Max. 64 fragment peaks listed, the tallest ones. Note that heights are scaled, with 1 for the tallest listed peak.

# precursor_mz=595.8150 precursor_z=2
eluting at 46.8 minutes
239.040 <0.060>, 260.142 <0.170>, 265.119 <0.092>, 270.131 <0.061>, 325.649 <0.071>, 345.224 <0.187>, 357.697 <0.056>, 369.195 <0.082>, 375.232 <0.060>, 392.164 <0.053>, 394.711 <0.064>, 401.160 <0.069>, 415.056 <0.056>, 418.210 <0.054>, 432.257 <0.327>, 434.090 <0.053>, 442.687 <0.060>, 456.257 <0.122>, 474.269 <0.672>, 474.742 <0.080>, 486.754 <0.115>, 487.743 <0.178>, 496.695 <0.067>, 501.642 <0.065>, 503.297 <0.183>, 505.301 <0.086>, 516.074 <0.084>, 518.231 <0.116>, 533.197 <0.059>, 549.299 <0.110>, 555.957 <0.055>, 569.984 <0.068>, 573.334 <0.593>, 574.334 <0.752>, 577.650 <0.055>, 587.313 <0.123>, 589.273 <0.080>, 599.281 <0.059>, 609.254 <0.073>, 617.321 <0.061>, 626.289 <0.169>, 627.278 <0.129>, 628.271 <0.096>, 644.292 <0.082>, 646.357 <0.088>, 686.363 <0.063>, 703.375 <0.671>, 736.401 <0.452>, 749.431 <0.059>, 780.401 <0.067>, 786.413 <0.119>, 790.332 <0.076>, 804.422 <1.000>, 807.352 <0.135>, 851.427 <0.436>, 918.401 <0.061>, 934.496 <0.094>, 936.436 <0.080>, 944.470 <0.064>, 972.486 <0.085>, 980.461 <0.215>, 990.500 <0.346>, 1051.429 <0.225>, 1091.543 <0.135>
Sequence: VTWTEAAGSIR - confident
Molecular formula: C52H83N15O17
Calculated monoisotopic mass: 1189.6091 Da
Organism: Homo sapiens
Order not shown by the fragments: S9-R11
Peak labels: 375.232 is y(3) | 432.257 is y(4) | 503.297 is y(5) | 574.334 is y(6) | 703.375 is y(7) | 804.422 is y(8) | 990.500 is y(9) | 1091.543 is y(10) | 786.413 is y(8)-18 | 972.486 is y(9)-18 | 486.754 is y(9)-18^2 | 369.195 is b(3)-18 | 599.281 is b(5)-18
Likely also present: NKDQGTYEDYVEGLR (3+), giving 345.224 is y(3) | 474.269 is y(4) | 573.334 is y(5) | 736.401 is y(6) | 851.427 is y(7) | 1051.429 is b(9)

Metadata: The sample comes from Homo sapiens. Conditions of this sample: material: cerebral cortex; clinical group: Alzheimer disease; extract: sarkosyl-insoluble fraction. Proteolytic enzyme: trypsin. Recorded on timsTOF Pro.